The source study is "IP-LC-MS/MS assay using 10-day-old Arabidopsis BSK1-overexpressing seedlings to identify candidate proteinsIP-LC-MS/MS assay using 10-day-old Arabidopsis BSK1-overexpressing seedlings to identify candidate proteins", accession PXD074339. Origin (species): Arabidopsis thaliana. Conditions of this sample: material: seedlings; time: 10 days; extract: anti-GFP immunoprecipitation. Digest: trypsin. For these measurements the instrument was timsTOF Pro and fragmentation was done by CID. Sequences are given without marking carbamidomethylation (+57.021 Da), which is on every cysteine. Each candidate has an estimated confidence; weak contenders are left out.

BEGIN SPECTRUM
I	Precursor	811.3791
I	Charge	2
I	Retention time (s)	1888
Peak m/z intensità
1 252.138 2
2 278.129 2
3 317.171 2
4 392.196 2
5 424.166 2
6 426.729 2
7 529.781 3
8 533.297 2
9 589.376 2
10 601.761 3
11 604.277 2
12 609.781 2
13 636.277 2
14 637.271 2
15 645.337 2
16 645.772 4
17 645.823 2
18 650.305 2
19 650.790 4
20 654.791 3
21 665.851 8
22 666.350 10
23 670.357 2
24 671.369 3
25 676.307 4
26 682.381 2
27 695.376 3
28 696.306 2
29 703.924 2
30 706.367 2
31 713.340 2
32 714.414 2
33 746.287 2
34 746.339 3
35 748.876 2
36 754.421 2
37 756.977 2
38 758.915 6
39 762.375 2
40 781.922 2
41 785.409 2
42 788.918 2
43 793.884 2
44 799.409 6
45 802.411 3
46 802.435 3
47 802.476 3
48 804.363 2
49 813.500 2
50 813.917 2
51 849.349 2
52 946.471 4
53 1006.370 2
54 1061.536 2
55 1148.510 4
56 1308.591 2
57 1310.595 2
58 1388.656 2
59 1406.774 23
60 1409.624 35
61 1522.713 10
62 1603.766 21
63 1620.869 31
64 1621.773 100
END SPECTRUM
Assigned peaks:
533.297 → y5
670.357 → y6 +H
799.409 → y7 +E
946.471 → y8 +F
1148.510 → y10 +SD
1308.591 → y11 +C
654.791 → y11++
1409.624 → y12 +T
1522.713 → y13 +L
676.307 → b6
1388.656 → b12
645.772 → y11-H2O++
696.306 → y12-H2O++
650.305 → b11-H2O++
1621.773 → p
Candidates:
- VLTCSDFEHEVASK, probability 0.99
Modified residues: only the fixed ones
Elemental formula: C69H108N18O25S
Precursor mass error: -1.1 ppm
Share of listed intensity explained: 48%
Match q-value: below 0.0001
From protein: BTB/POZ domain-containing protein At2g46260 (At2g46260, O82343)
Location: 358-371
Species: Arabidopsis thaliana